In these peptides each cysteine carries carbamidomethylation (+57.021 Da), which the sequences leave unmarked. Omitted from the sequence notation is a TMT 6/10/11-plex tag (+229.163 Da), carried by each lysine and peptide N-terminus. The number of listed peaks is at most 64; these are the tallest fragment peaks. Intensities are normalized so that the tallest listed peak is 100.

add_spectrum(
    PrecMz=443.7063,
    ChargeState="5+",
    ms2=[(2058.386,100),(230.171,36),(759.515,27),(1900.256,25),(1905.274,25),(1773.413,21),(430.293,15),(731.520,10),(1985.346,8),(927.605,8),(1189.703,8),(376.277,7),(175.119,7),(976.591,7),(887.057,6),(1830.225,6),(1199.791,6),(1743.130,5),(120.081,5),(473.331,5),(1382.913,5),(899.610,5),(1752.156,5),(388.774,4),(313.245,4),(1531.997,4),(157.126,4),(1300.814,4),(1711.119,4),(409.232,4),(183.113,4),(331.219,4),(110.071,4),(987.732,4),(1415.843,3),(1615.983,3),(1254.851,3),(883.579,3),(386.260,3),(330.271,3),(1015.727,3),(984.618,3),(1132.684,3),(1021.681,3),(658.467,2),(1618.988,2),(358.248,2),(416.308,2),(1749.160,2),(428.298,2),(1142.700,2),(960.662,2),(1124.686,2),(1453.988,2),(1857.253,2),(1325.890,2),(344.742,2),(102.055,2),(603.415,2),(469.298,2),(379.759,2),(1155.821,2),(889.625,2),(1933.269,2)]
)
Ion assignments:
376.277 y1 +K
889.625 y4 +GVK
960.662 y5 +A
1199.791 y8 +PAA
658.467 b2 +AK
1015.727 b3 +K
1254.851 b6 +PAA
1325.890 b7 +A
1382.913 b8 +G
987.732 a3
230.171 intact tag
Peptide call: AKKPAAAGVKK
Confidence: very likely
Calculated monoisotopic mass: 2213.4962 Da | Error: -0.5 ppm | Share of listed intensity explained: 15% | Bonds covered: 6 of 10 | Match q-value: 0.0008 | Protein: Histone H1.5 (H1-5, P16401)

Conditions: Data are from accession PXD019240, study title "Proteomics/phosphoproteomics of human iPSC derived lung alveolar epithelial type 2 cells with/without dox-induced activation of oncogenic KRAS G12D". Sample organism: Homo sapiens. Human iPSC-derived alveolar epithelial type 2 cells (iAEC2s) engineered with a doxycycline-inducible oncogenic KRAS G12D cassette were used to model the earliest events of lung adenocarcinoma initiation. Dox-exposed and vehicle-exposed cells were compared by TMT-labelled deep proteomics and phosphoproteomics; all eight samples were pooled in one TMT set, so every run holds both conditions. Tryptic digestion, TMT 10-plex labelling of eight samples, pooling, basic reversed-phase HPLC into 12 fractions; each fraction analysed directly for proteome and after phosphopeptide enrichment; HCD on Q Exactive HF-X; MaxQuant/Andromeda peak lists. The sample: strain: iPSC line with NKX2-1 GFP and SFTPC tdTomato reporters; material: iPSC-derived alveolar epithelial type 2 cells; genotype: doxycycline-inducible KRAS G12D in AAVS1; extract: whole proteome; tmt mix: doxycycline vs vehicle. Protease for the digest: trypsin. Instrument | Q Exactive HF-X. Processing: isotope clusters collapsed and converted to charge 1; other peaks left as measured.